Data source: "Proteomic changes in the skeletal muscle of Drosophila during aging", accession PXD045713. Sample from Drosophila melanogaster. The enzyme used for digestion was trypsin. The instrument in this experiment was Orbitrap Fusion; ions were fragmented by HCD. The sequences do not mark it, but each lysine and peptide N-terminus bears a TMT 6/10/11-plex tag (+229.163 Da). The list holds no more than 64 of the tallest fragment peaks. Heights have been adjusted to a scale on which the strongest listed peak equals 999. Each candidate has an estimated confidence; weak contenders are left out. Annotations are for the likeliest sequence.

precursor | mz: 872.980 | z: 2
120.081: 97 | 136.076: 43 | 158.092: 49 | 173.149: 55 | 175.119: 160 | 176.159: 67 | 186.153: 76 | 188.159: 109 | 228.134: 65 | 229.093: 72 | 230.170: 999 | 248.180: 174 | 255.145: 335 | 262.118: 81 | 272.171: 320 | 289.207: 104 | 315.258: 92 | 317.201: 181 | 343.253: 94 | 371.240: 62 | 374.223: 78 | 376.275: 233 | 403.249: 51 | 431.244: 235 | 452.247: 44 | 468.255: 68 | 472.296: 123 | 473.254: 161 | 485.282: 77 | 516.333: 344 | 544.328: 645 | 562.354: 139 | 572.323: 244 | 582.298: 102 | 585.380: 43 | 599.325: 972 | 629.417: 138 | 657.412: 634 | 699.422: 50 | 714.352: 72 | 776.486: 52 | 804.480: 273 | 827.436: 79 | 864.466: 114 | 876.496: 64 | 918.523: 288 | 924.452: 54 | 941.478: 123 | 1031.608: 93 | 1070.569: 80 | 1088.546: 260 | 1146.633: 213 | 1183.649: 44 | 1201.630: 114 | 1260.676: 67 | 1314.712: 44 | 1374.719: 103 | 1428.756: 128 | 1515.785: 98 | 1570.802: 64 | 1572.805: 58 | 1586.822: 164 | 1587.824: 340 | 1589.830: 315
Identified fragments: 175.12 (y1) | 272.17 (y2) | 371.24 (y3) | 485.28 (y4) | 599.33 (y5) | 714.35 (y6) | 827.44 (y7) | 941.48 (y8) | 1088.55 (y9) | 1201.63 (y10) | 1314.71 (y11) | 1428.76 (y13) | 317.20 (b1) | 374.22 (b2) | 431.24 (b3) | 544.33 (b4) | 657.41 (b5) | 804.48 (b6) | 918.52 (b7) | 1031.61 (b8) | 1146.63 (b9) | 1260.68 (b10) | 1374.72 (b11) | 158.09 (y1-NH3) | 255.15 (y2-NH3) | 468.26 (y4-NH3) | 582.30 (y5-NH3) | 924.45 (y8-NH3) | 289.21 (a1) | 403.25 (a3) | 516.33 (a4) | 629.42 (a5) | 776.49 (a6) | 864.47 (prec-NH3²⁺) | 228.13 (int NL) | 229.09 (int NN) | 262.12 (int FN) | 120.08 (Imm-F) | 230.17 (tag ion)
Leading candidate: SGGLIFNLDNNVPR
Estimated confidence: 99%
PTMs: only the fixed ones
Elemental formula: C74[13C]4H126N21[15N]O23
Cleavages seen: 13 of 13
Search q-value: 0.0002
Protein: Trafficking protein particle complex subunit (Trs23, Q9VLI9)
Residues: 12-25
Observed mass: 1743.945 Da
Order taken from the database: none